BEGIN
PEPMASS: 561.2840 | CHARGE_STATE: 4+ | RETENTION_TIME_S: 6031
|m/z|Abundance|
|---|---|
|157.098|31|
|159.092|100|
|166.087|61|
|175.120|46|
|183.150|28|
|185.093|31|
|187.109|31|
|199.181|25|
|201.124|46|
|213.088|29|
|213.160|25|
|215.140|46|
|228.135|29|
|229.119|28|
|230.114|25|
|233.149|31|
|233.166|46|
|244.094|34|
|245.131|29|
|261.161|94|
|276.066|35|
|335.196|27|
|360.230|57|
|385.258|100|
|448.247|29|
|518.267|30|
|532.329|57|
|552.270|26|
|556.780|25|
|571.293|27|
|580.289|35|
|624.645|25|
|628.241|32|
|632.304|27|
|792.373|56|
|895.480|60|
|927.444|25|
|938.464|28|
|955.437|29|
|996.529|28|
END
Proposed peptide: QELC(+57.02)DMDLLKTPEHFPIR [90%]
PTMs: carbamidomethylation on C4; Formula: C98H156N26O30S2; Error: +6.5 ppm; Explained intensity: 31%; Bond coverage: 8 of 17; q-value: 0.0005; Protein match: Vitellogenin (NEMVEDRAFT_v1g205229, A7S177); Location: 496-513; Species: Nematostella vectensis; Neutral mass: 2241.107 Da; Termini: one end was not made by the enzyme; Stretches of unproven order: Q1-L3, D5-K10, P12-E13, P16-I17
Identified fragments: y1+ (175.120), a2+ (230.114), y5++ (335.196), y3+ (385.258), y7++ (448.247), y4+ (532.329), prec-H2O++++ (556.780), y14+++ (571.293), y15+++ (624.645), b5-H2O+ (628.241), y7+ (895.480), y8+ (996.529)

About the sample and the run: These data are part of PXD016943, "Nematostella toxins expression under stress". The origin of the sample is Nematostella vectensis. Conditions of this sample: material: whole polyps (3 females pooled); strain: North Carolina population; treatment: control (20 °C, normal conditions). Protein cleavage by trypsin. For these measurements the instrument was Q Exactive and fragmentation was done by HCD.